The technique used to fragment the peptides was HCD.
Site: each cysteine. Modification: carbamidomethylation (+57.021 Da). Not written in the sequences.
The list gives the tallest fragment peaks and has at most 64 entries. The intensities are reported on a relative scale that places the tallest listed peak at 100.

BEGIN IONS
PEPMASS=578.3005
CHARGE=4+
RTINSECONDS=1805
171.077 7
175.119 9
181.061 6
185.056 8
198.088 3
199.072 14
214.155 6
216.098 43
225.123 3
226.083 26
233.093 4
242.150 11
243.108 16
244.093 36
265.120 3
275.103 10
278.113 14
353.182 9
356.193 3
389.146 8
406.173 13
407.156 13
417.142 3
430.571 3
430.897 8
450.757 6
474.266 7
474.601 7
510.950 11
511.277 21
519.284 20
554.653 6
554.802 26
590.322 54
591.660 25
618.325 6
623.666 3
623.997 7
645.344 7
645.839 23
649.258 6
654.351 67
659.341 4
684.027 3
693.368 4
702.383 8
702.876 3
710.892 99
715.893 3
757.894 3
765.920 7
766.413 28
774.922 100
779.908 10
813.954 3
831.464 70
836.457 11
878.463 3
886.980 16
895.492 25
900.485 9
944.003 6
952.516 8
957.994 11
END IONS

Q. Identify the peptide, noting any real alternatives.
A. NEYNQLQLQAAHAQEQIRR - 99%

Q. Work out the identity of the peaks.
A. 175.119 y1, 450.757 y7 2+, 519.284 y8 2+, 554.802 y9 2+, 590.322 y10 2+, 654.351 y11 2+, 710.892 y12 2+, 474.266 y12 3+, 774.922 y13 2+, 831.464 y14 2+, 895.492 y15 2+, 952.516 y16 2+, 244.093 b2, 407.156 b3, 649.258 b5, 645.344 y11-H2O 2+, 645.839 y11-NH3 2+, 702.383 y12-NH3 2+, 765.920 y13-H2O 2+, 766.413 y13-NH3 2+, 886.980 y15-NH3 2+, 944.003 y16-NH3 2+, 226.083 b2-H2O, 389.146 b3-H2O, 216.098 a2, 214.155 int QL-CO, 242.150 int QL, 243.108 int NQ, 278.113 int YN, 356.193 int NQL, 406.173 int YNQ, 474.601 y12 3+ iso1